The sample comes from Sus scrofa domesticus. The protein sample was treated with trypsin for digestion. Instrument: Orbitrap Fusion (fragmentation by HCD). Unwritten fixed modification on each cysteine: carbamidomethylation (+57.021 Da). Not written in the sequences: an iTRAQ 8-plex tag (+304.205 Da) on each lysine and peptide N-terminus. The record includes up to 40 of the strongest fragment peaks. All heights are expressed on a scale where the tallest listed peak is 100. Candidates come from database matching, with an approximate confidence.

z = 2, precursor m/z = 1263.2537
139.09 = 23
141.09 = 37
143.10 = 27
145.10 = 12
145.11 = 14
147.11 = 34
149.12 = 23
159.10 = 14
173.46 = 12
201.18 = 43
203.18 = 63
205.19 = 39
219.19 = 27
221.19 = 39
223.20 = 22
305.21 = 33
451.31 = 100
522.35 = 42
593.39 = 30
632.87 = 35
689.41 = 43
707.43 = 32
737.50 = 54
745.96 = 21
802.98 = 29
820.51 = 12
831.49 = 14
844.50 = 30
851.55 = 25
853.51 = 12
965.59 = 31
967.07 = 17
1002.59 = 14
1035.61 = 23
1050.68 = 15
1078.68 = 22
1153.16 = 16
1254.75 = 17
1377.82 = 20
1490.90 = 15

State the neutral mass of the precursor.
Using (m/z − 1.00728) × 2, the mass is 2524.493 Da.

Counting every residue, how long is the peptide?
15 residues in total.

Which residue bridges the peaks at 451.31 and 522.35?
They sit 71.04 apart, and that matches alanine (A) (residue mass 71.04).

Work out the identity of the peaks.
451.31 (y1); 522.35 (y2); 593.39 (y3); 689.41 (b7++); 707.43 (y4); 737.50 (b1); 745.96 (b8++); 802.98 (b9++); 820.51 (y5); 844.50 (b10-H2O++); 851.55 (b2); 853.51 (b10++); 965.59 (b3); 967.07 (b12++); 1002.59 (b13++); 1035.61 (y7); 1050.68 (a4); 1078.68 (b4); 1254.75 (p-NH3++); 1377.82 (b7); 1490.90 (b8)

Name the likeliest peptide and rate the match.
KNNLGELINTLNAAK (high, 99%)